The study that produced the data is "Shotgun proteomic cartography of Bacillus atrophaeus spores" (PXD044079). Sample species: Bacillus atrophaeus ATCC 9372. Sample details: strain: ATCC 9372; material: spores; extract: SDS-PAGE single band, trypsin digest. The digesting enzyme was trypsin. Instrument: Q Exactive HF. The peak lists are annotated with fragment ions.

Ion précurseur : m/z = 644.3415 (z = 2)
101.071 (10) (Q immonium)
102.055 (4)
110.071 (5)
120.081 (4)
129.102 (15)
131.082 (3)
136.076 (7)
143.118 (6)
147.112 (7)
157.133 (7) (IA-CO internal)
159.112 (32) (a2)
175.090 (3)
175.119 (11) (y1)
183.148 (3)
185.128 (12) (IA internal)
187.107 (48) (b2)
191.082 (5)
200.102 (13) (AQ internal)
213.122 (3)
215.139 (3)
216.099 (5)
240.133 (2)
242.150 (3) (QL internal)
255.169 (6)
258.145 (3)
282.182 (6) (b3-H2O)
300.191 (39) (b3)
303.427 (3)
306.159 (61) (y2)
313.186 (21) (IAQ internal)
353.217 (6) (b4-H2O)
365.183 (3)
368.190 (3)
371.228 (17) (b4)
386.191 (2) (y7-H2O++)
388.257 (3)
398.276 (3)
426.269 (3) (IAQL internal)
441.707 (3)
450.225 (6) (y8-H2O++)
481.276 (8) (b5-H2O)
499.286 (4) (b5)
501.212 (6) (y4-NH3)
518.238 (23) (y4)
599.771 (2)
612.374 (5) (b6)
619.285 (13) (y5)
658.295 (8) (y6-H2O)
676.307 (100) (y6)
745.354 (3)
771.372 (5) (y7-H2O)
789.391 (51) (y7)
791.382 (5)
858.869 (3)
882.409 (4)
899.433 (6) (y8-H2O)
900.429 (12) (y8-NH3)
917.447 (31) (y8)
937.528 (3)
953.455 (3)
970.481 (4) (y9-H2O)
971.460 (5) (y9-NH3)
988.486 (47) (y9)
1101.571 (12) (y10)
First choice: SVIAQLGTPDMR
Reliability: high, 99%
Modified residues: none | Elemental formula: C54H94N16O18S | Bond coverage: 9 of 11 | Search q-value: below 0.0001 | Precursor neutral mass: 1286.668 Da | Order taken from the database: S1-V2, P9-D10